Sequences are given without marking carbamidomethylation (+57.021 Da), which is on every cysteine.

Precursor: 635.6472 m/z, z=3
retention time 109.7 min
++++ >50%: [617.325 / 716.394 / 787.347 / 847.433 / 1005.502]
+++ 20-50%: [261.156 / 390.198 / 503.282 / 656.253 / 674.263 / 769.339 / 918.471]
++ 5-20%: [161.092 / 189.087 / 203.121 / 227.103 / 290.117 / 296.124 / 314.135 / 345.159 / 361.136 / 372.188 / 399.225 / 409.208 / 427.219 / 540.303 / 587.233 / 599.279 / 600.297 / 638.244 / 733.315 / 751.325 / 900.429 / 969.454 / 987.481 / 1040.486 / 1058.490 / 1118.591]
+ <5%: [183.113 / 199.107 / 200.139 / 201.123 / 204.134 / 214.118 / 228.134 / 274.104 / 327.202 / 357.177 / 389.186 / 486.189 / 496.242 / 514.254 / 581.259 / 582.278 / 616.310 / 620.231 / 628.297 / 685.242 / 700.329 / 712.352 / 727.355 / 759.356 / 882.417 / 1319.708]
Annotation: 161.092 (a2); 183.113 (SL-H2O internal); 189.087 (b2); 199.107 (PE-CO internal); 200.139 (NL-CO internal); 201.123 (SL internal); 204.134 (y2); 214.118 (VN internal); 227.103 (PE internal); 228.134 (NL internal); 261.156 (y3); 274.104 (TGD internal); 290.117 (SAM internal); 296.124 (PES-H2O internal); 314.135 (PES internal); 327.202 (VNL internal); 345.159 (MVN internal); 357.177 (NLE internal); 361.136 (b4); 372.188 (y4-H2O); 389.186 (SAMV internal); 390.198 (y4); 427.219 (PESL internal); 503.282 (y5); 540.303 (PESLI internal); 587.233 (b6); 600.297 (y6-NH3); 617.325 (y6); 656.253 (b7-H2O); 674.263 (b7); 716.394 (y7); 759.356 (a8); 769.339 (b8-H2O); 787.347 (b8); 847.433 (y8); 882.417 (b9-H2O); 900.429 (b9); 918.471 (y9); 969.454 (b10-H2O); 1005.502 (y10); 1040.486 (b11-H2O); 1118.591 (y11)
Possible sequences: {"STGDPESLISAMVNLEGGK": 0.99}
Modifications: none | Elemental formula: C79H133N21O31S | Theoretical neutral mass: 1903.9197 Da | Bonds covered: 14 of 18 | Neutral mass: 1903.920 Da

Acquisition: Recorded for this sample: organism: Cuerna striata; material: spermatostyles (pooled from several males); extract: SDS-PAGE gel slice, in-gel tryptic digest; fraction: gel slice 3. The proteins underwent trypsin digestion. Spectrometer: Orbitrap Fusion Lumos.